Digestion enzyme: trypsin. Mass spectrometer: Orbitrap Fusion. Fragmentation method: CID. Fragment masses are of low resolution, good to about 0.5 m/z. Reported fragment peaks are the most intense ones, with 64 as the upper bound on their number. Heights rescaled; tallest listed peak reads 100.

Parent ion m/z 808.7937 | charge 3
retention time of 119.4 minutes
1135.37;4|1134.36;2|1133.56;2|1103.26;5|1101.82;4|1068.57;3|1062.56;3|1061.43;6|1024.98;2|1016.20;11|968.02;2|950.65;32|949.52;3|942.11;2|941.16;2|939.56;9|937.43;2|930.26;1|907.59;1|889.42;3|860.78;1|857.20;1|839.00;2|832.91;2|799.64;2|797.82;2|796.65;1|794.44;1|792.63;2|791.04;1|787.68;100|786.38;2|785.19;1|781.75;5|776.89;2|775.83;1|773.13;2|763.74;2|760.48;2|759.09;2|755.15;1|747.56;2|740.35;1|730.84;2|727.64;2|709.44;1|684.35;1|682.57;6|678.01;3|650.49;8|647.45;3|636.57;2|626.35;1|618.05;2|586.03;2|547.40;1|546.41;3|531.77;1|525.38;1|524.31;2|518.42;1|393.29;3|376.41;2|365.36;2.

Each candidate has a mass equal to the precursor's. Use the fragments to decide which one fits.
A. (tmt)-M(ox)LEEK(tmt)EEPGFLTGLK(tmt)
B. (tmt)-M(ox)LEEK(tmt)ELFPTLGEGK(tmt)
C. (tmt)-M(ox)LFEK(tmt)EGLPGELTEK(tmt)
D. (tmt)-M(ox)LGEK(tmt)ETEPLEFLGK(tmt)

A ((tmt)-M(ox)LEEK(tmt)EEPGFLTGLK(tmt)). b and y ions matched: 17 for A, 8 for B, 4 for C and 6 for D.

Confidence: very high
Assigned peaks: y1 at 376.41; y3 at 546.41; y3 iso1 at 547.40; b6(2+) at 618.05; y4 at 647.45; b7(2+) at 682.57; y5 at 760.48; y11(2+) at 839.00; b12(2+) at 939.56; b14-H2O(2+) or y14-NH3(2+) at 1016.20